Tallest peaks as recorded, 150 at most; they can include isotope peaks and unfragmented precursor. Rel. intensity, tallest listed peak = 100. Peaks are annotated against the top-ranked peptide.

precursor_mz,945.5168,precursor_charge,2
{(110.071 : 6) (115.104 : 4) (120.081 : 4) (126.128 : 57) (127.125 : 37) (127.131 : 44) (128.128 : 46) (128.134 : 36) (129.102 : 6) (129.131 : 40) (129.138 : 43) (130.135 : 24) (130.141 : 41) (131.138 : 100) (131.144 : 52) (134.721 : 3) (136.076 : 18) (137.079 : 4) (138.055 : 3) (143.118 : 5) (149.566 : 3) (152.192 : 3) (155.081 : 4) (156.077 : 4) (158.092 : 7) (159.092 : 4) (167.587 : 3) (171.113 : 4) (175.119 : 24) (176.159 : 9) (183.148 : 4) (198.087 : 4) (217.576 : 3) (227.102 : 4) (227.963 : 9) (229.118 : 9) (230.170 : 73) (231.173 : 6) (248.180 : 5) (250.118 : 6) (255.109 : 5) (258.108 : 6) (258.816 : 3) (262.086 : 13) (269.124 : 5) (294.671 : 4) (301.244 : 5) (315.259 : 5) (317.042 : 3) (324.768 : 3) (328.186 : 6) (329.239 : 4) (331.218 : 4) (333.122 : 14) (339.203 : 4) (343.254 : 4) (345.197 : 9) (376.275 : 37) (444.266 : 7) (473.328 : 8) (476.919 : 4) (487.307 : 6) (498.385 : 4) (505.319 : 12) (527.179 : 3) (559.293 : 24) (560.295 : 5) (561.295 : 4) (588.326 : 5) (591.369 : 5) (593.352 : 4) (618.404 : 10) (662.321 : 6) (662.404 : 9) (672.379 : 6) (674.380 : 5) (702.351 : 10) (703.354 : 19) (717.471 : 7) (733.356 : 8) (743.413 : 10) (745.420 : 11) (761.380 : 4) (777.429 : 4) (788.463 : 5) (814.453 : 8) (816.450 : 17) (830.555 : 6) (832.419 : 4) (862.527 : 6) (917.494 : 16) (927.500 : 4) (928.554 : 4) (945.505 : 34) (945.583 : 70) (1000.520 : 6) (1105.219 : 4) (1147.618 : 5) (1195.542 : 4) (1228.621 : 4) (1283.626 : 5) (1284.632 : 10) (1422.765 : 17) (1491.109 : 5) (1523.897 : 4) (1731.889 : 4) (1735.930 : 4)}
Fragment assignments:
y1 +K[TMT6plex]	376.275
y3 +SQ	591.369
y4 +A	662.404
y5 +D	777.429
y8 +AE[Carbamidomethyl]L	1147.618
b1 +[TMT6plex]-V	329.239
b2 +D	444.266
b3 +D	559.293
b4 +L	672.379
b5 +A	743.413
b6 +A	814.453
b7 +E[Carbamidomethyl]	1000.520
b9 +LD	1228.621
y2-17	487.307
a1	301.244
tag ion	230.170
tag reporter	126.128
tag reporter	127.125
tag reporter	127.131
tag reporter	128.128
tag reporter	128.134
tag reporter	129.131
tag reporter	129.138
tag reporter	130.135
tag reporter	130.141
tag reporter	131.138
tag reporter	131.144
tag ion M+1	231.173
b3 M+1	560.295
Match: [TMT6plex]-VDDLAAE[Carbamidomethyl]LDASQK[TMT6plex] (90%)
Elemental formula: C75[13C]8H138N18[15N]2O29
Theoretical neutral mass: 1889.0148 Da
Explained intensity: 55%
Cleavages seen: 11 of 12
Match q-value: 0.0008
Neutral mass: 1889.019 Da
Stretches of unproven order: S11-Q12

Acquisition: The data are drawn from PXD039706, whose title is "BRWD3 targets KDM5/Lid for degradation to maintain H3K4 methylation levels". The sample was obtained from Drosophila melanogaster. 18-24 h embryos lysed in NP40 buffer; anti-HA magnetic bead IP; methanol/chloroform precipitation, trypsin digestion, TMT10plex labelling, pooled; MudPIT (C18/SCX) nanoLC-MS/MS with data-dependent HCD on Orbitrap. Conditions of this sample: material: embryos; time: 18-24 h after egg laying; extract: anti-HA immunoprecipitation; mixed conditions: BRWD3-HA IP and Oregon-R control IP, 3 replicates each. The proteins underwent trypsin digestion. Acquisition details: instrument Orbitrap Fusion, fragmentation HCD.